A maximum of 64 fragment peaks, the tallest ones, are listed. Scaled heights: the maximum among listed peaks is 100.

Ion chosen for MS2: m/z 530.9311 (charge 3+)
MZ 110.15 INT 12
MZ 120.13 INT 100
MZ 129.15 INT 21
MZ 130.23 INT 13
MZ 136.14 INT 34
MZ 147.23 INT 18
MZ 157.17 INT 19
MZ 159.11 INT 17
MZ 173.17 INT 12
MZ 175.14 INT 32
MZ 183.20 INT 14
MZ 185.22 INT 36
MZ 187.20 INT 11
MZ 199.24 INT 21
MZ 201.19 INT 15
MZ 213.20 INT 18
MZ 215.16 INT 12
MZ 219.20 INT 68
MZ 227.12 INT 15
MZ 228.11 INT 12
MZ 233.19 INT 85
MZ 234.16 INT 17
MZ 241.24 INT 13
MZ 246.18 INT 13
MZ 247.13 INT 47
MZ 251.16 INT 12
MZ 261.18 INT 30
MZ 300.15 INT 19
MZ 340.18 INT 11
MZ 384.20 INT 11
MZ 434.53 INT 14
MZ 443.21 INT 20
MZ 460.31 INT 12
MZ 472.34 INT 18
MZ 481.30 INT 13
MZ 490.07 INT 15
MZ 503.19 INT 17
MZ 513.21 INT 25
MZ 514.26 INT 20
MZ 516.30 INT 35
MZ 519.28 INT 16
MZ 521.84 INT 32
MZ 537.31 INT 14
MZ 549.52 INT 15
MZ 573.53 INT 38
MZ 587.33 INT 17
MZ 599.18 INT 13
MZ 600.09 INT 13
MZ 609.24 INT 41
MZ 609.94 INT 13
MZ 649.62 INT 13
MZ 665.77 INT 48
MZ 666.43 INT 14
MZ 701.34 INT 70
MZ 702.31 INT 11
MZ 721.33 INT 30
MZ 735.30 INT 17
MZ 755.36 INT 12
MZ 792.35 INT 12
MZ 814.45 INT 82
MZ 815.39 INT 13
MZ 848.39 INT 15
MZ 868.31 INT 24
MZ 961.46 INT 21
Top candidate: FIIADYFSDKTDR (very strong)
PTMs: none; Chemical formula: C73H107N17O23; Mass error: -0.7 ppm; Intensity explained: 34%; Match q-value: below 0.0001; Order not fixed by the main ion series: F1-I2, S8-D9, K10-D12
Ion assignments: {"120.13": "imm. F", "136.14": "imm. Y", "157.17": "y(1)-H2O", "175.14": "y(1)", "233.19": "a(2)", "261.18": "b(2)", "516.30": "y(8)++", "519.28": "y(4)", "573.53": "y(9)++", "609.24": "y(10)++", "665.77": "y(11)++", "721.33": "y(6)", "868.31": "y(7)"}

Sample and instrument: The material is from Salmonella phage SPN3US. Experimental condition: material: cells; medium: M9CA medium with glucose. Proteins were cut into peptides with trypsin. Instrument of acquisition: Orbitrap Fusion Lumos. The fragment scans are low resolution (about ±0.5 m/z).